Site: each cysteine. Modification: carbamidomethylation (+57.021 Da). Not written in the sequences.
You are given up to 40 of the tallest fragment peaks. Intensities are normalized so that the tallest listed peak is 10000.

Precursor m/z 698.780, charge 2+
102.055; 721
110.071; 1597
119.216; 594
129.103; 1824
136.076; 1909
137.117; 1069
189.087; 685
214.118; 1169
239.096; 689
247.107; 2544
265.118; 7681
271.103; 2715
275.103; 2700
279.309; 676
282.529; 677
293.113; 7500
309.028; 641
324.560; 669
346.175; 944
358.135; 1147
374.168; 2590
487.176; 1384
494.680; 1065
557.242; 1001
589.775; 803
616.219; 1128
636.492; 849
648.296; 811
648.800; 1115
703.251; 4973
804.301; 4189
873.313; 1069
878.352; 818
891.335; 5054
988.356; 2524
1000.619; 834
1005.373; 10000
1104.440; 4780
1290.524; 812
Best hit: EYVNSTSEESHD
ID confidence: very high, 99%
Modified residues: none
Chemical formula: C56H81N15O27
Calculated monoisotopic mass: 1395.5426 Da
Matched intensity: 79%
Cleavages seen: 9 of 11
Protein: Outer mitochondrial transmembrane helix translocase (ATAD1, Q8NBU5)
Residues: 313-324
Taxon: Homo sapiens
Neutral mass: 1395.545 Da
Stretches of unproven order: E1-Y2, H11-D12
Explained peaks: 271.103 -> y2 +HD, 358.135 -> y3 +S, 487.176 -> y4 +E, 616.219 -> y5 +E, 703.251 -> y6 +S, 804.301 -> y7 +T, 891.335 -> y8 +S, 1005.373 -> y9 +N, 1104.440 -> y10 +V, 293.113 -> b2 +EY, 873.313 -> y8-H2O, 988.356 -> y9-NH3, 494.680 -> y9-NH3 2+, 275.103 -> b2-H2O, 374.168 -> b3-H2O, 102.055 -> a1, 265.118 -> a2, 189.087 -> int(ST), 214.118 -> int(VN), 110.071 -> imm. H, 136.076 -> imm. Y

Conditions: Species: Homo sapiens. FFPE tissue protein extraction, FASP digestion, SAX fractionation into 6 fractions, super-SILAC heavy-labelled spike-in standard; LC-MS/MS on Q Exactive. The sample: material: prostate tissue, FFPE radical prostatectomy; extract: whole cell protein extract, FASP digest; method: super-SILAC spike-in, SAX fractionation, Q Exactive. The fragmentation method was HCD.